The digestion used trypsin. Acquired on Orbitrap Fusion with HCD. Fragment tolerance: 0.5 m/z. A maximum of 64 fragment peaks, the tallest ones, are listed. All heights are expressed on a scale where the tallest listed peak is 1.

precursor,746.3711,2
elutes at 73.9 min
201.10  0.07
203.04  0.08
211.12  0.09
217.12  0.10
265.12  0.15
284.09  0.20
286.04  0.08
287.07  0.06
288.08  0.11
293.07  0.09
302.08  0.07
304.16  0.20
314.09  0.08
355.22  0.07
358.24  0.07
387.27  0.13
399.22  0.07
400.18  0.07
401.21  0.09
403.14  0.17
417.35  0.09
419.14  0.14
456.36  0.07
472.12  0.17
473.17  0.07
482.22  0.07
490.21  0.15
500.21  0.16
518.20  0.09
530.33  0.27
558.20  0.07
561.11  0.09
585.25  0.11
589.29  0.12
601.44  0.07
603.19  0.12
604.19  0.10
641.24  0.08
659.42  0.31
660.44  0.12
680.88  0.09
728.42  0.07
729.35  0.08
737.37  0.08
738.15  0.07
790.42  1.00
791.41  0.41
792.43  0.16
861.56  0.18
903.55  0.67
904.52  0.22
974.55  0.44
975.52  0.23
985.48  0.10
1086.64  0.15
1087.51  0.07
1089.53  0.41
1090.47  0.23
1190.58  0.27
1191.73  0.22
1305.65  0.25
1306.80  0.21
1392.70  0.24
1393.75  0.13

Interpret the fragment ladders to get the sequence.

From precursor m/z 746.3711 and charge 2+, the neutral mass comes to 1490.728 Da.

y series | from C-terminus | start H2O + H+ (19.018):
y2 304.16: +285.14 = possibly E + R, or V + W (order not shown)
y3 417.35: +113.19 = L/I
y4 530.33: +112.98 = L/I
y5 659.42: +129.09 = E
y6 790.42: +131.00 = M
y7 903.55: +113.13 = L/I
y8 974.55: +71.00 = A
y9 1089.53: +114.98 = D
y10 1190.58: +101.05 = T
y11 1305.65: +115.07 = D
y12 1392.70: +87.05 = S
The whole peptide (MH+) lies 99.03 above the last y ion, matching V

Stepping through the b ions from the N-terminus, beginning from a proton (1.007):
b(n) 302.08: +301.07 = possibly D + W (order not shown)
b(n) 403.14: +101.06 = T
b(n) 518.20: +115.06 = D
b(n) 589.29: +71.09 = A

So far the sequence reads VSDTDALMELL{285.14}, with masses in place of the unread parts. Mass does not tell L from I, so L stands for either.

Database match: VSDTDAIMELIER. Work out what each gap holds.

285.14: ER, 285.144 by calculation
The peptide's calculated mass is 1490.729 Da.

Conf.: 99%
Interpreted peaks: b3-H2O+ (284.09), b3+ (302.08), y2+ (304.16), y3-H2O+ (399.22), b4+ (403.14), y3+ (417.35), a5+ (490.21), b5-H2O+ (500.21), b5+ (518.20), y4+ (530.33), b6+ (589.29), y5+ (659.42), y5+ isotope (660.44), precursor-H2O++ (737.37), y6+ (790.42), y6+ isotope (791.41), y7+ (903.55), y7+ isotope (904.52), y8+ (974.55), y8+ isotope (975.52), y9+ (1089.53), y9+ isotope (1090.47), y10+ (1190.58), y10+ isotope (1191.73), y11+ (1305.65), y11+ isotope (1306.80), y12+ (1392.70), y12+ isotope (1393.75)